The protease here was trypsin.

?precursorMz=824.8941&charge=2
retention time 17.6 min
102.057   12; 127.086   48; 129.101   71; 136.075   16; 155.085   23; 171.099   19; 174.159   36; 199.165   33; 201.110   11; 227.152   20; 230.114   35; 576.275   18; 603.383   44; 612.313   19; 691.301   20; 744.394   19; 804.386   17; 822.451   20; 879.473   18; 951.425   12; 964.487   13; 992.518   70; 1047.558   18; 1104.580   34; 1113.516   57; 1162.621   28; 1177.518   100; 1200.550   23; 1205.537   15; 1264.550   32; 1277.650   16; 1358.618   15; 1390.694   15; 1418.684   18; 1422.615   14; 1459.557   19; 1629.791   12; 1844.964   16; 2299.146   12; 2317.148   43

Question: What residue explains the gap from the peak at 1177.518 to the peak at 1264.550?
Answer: A residue mass of 87.032, that of serine (S), matches the observed gap of 87.032.

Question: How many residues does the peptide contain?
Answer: A total of 15 residues.

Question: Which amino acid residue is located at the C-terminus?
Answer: R = arginine.

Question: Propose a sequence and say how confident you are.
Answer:
* ILGTSPEM[Oxidation]IDSAENR (almost certain, 99%)

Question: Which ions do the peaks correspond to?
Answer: 1177.52 -> y10; 1113.52 -> y10-CH4SO; 1264.55 -> y11; 1200.55 -> y11-CH4SO; 691.30 -> y6; 576.28 -> y5; 804.39 -> y7; 1358.62 -> y13-CH4SO; 1422.62 -> y13; 951.43 -> y8; 102.06 -> Imm-E

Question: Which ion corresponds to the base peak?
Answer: What appears at m/z 1177.518 is y10, namely the last 10 residues (PEMIDSAENR), charge 1+.

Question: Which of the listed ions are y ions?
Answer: y5, y6, y7, y8, y10, y11 and y13.